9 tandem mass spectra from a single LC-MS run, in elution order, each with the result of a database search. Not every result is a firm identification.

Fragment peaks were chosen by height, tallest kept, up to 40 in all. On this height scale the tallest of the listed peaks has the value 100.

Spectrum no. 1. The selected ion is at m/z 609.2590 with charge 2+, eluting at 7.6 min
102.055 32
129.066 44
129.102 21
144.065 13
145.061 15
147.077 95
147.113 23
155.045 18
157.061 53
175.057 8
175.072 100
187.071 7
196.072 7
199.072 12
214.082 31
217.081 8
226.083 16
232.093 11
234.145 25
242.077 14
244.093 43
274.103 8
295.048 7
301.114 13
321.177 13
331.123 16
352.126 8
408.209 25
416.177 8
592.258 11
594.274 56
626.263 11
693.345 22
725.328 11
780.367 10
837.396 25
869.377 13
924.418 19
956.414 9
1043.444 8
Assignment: not identified

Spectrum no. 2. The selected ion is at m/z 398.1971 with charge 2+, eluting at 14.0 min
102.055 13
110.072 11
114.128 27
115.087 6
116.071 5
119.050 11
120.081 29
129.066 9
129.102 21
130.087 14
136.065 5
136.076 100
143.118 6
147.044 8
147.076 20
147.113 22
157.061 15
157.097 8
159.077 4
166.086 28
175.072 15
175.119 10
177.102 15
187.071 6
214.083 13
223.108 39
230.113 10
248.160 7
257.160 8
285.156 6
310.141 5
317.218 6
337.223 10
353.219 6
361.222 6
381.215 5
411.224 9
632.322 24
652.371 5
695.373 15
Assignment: YGEEGLK
ID confidence: possible
What each peak is:
102.055,E immonium
129.102,y1-H2O
130.087,y1-NH3
136.076,Y immonium
147.113,y1
317.218,y3
632.322,y6

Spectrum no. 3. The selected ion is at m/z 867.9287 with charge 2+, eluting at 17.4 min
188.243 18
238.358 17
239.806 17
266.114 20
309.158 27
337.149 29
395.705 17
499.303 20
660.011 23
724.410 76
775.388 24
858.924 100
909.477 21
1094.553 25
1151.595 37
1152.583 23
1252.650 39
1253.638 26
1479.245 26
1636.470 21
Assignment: QGPAETGGQGQPQGPGLR
ID confidence: probable
Calculated monoisotopic mass: 1733.8445 Da; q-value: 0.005
What each peak is:
266.114,b3-NH3
337.149,b4-NH3
499.303,y5
724.410,y7
775.388,y16++
858.924,precursor-H2O++
909.477,y9
1094.553,y11
1151.595,y12
1252.650,y13

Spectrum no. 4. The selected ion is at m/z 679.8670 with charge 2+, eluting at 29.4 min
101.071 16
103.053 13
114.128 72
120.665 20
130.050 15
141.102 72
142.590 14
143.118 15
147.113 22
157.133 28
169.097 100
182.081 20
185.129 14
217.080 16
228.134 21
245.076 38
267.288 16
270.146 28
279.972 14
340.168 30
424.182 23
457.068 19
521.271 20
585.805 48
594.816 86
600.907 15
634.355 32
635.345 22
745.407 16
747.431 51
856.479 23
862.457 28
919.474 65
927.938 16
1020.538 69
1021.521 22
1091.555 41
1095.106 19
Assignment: no confident match

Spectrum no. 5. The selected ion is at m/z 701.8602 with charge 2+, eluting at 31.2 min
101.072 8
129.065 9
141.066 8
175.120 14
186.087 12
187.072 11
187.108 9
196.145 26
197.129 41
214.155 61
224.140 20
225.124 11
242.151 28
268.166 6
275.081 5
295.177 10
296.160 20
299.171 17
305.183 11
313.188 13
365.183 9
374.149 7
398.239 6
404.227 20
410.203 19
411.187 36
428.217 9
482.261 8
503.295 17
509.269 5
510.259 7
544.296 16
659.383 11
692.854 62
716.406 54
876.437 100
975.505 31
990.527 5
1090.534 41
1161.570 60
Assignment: QLADVC[Carbamidomethyl]GGVVGATR
ID confidence: probable
Calculated monoisotopic mass: 1401.7034 Da
What each peak is:
101.072,a1
129.065,internal-GA
175.120,y1
187.072,internal-AD
214.155,a2
224.140,b2-H2O
225.124,b2-NH3
242.151,b2
275.081,internal-C[Carbamidomethyl]GG
295.177,b3-H2O
296.160,b3-NH3
313.188,b3
374.149,internal-VC[Carbamidomethyl]GG
404.227,y4
410.203,b4-H2O
411.187,b4-NH3
428.217,b4
503.295,y5
509.269,b5-H2O
510.259,b5-NH3
659.383,y7
692.854,precursor-H2O++
716.406,y8
876.437,y9
975.505,y10
1090.534,y11
1161.570,y12

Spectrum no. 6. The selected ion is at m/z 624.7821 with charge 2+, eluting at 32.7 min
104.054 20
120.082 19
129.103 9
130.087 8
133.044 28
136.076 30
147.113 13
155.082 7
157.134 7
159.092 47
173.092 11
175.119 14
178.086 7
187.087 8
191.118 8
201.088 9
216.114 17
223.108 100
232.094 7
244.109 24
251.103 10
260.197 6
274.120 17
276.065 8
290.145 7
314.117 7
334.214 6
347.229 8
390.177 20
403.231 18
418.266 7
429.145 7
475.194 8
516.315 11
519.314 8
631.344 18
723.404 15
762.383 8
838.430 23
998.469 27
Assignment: none found

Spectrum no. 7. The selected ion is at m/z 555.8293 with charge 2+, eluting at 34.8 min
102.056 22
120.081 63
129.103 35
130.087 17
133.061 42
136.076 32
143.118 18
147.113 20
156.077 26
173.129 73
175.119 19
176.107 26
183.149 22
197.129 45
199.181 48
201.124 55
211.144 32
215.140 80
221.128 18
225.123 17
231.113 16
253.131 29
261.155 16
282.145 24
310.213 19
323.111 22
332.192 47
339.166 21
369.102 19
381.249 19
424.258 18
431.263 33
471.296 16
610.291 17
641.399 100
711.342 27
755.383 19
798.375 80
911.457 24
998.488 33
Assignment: ELGGIPIVANK
ID confidence: probable
Calculated monoisotopic mass: 1109.6445 Da; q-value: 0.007
What each peak is:
102.056,a1
129.103,y1-H2O
130.087,y1-NH3
147.113,y1
215.140,a2
225.123,b2-H2O
261.155,y2
282.145,b3-H2O
310.213,internal-PIV
332.192,y3
339.166,b4-H2O
381.249,internal-GIPI
431.263,y4
641.399,y6
Likely also present: ISISTSGGSFR (2+), giving y1 175.119, b2 201.124, y6 610.291, y7 711.342, y8 798.375, y9 911.457, y10 998.488

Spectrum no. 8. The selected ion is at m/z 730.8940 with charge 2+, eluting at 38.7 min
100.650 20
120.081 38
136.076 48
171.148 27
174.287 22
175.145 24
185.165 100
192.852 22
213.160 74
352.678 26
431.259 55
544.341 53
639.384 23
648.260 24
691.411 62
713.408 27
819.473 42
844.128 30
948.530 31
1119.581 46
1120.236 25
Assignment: no confident match

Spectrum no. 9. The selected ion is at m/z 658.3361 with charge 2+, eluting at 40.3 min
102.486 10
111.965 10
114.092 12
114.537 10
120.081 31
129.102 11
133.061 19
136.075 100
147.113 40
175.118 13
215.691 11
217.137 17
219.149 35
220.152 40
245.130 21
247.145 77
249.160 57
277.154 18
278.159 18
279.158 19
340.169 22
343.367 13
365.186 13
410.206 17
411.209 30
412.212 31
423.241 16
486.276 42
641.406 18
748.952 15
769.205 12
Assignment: no reliable match

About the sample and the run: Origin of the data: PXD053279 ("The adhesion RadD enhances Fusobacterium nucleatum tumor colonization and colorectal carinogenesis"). This one is from Homo sapiens. Experimental condition: strain: HCT116 (prey membrane proteins); material: streptavidin pull-down eluate; genotype: radD deletion F. nucleatum bait; treatment: bait: biotinylated F. nucleatum membrane proteins. Cleaved with trypsin. Spectra were acquired by HCD fragmentation; the instrument was Q Exactive HF.